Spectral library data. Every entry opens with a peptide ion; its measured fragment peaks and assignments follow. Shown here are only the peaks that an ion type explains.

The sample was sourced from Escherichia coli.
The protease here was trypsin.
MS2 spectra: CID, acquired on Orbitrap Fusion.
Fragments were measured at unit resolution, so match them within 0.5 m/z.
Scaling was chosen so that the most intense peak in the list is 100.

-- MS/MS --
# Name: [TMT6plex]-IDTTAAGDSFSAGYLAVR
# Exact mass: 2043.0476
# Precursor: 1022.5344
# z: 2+
- [458.21, 31] (y_4 or b_2)
- [621.41, 14] (y_5)
- [632.33, 15] (a_4)
- [713.31, 15] (b_5-H2O)
- [731.36, 30] (b_5)
- [836.54, 14] (y_8)
- [956.48, 16] (b_8-H2O)
- [974.43, 61] (b_8)
- [1061.58, 15] (b_9)
- [1070.56, 100] (y_10)
- [1071.38, 20] (y_10 M+1)
- [1242.54, 45] (y_12)
- [1277.44, 31] (b_11-H2O)
- [1295.49, 16] (b_11)
- [1313.67, 38] (y_13)
- [1384.46, 35] (y_14)
- [1423.58, 10] (b_13)
- [1568.66, 14] (b_14-H2O or y_16-H2O)
- [1586.80, 69] (y_16)
- [1701.66, 20] (y_17)
- [1702.75, 19] (y_17 M+1)
Confidence in the match: 99%

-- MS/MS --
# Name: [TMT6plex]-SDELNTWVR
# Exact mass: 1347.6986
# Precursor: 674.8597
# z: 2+
- [274.19, 5] (y_2)
- [317.21, 7] (b_1)
- [432.18, 68] (b_2)
- [433.05, 4] (b_2 M+1)
- [460.27, 11] (y_3)
- [533.17, 11] (a_3)
- [561.24, 53] (y_4 or b_3)
- [646.32, 8] (a_4)
- [666.00, 100] (prec-H2O++)
- [788.33, 81] (y_6 or b_5)
- [871.37, 19] (b_6-H2O)
- [889.41, 50] (b_6)
- [899.51, 8] (y_7-H2O)
- [917.45, 88] (y_7)
- [918.34, 14] (y_7 M+1)
- [1014.45, 7] (y_8-H2O)
- [1032.51, 20] (y_8)
- [1057.53, 14] (b_7-H2O)
- [1075.52, 30] (b_7)
- [1076.33, 5] (b_7 M+1)
- [1146.59, 9] (a_8)
- [1174.50, 41] (b_8)
- [1175.53, 5] (b_8 M+1)
Confidence in the match: 99%